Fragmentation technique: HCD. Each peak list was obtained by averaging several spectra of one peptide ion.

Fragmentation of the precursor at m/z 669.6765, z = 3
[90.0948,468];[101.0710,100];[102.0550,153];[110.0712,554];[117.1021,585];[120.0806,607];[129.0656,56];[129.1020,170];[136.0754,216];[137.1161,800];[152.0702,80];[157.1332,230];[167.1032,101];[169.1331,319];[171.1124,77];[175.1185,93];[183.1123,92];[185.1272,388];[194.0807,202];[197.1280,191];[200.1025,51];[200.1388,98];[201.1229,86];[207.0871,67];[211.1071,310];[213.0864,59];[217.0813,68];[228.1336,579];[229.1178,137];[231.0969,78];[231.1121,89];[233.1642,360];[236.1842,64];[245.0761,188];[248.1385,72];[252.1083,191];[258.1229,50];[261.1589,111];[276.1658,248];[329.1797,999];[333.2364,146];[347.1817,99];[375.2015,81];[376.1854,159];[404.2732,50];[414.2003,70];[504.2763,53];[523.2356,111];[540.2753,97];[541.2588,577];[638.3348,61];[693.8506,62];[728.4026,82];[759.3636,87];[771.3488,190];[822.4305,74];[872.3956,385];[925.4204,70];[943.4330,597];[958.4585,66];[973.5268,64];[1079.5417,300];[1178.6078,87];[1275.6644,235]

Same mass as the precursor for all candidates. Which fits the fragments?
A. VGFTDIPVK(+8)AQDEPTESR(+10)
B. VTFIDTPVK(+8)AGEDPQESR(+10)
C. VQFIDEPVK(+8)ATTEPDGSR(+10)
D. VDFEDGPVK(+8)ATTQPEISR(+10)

Answer: C
Matched b and y ions: 2 for A, 2 for B, 13 for C and 1 for D.

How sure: 0.99
Fragment ions: 101.0710 = Imm-Q | 102.0550 = Imm-E | 120.0806 = Imm-F | 169.1331 = internal PV-CO | 185.1272 = y1 | 197.1280 = internal PV | 200.1388 = a2 | 201.1229 = internal ID-CO | 211.1071 = b2-NH3 | 213.0864 = internal PD | 217.0813 = internal DE-CO | 228.1336 = b2 | 229.1178 = internal ID | 231.0969 = internal TE | 233.1642 = internal FI-CO | 236.1842 = internal VK(+8) | 245.0761 = internal DE | 261.1589 = internal FI | 329.1797 = y3 | 333.2364 = internal PVK(+8) | 375.2015 = b3 | 376.1854 = internal FID | 404.2732 = internal PVK(+8)A | 540.2753 = y10 2+ | 541.2588 = y5 | 638.3348 = y12 2+ | 693.8506 = y13-H2O 2+ | 771.3488 = y7 | 872.3956 = y8 | 925.4204 = y9-H2O | 943.4330 = y9 | 1079.5417 = y10 | 1178.6078 = y11 | 1275.6644 = y12